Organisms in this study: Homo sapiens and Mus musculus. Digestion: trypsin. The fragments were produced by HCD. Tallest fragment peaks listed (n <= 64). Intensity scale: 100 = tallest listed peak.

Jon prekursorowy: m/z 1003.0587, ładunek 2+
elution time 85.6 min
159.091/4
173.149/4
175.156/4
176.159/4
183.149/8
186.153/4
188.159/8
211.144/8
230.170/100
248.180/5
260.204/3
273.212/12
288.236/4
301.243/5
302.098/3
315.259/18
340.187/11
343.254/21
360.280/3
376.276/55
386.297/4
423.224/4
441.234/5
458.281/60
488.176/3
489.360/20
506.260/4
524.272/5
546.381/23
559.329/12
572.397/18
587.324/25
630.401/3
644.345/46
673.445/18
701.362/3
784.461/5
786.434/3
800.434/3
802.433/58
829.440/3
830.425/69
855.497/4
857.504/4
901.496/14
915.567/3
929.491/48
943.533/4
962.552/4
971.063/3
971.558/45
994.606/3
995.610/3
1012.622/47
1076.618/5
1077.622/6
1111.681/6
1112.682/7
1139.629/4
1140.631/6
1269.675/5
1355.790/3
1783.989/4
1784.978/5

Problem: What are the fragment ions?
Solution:
376.28 y1
489.36 y2
1076.62 y7
343.25 b1
458.28 b2
587.32 b3
644.35 b4
830.43 b5
929.49 b6
1139.63 b8
572.40 y3-CH4SO
673.45 y4-CH4SO
915.57 y6-CH4SO
1012.62 y7-CH4SO
315.26 a1
559.33 a3
802.43 a5
901.50 a6
971.06 precursor-CH4SO²⁺
183.15 internal PL-CO
211.14 internal PL
302.10 internal DEG
340.19 internal PLE
441.23 internal PLET
488.18 internal DEGW
159.09 Imm-W
230.17 intact tag
1077.62 y7+i

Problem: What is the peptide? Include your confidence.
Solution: [TMT6plex]-LDEGWVPLETM[Oxidation]IK[TMT6plex] (prob. 99%)

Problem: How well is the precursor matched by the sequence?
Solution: Theory gives m/z 1003.0576; the error is then +1.0 ppm.

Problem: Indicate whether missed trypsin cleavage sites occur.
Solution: No, none.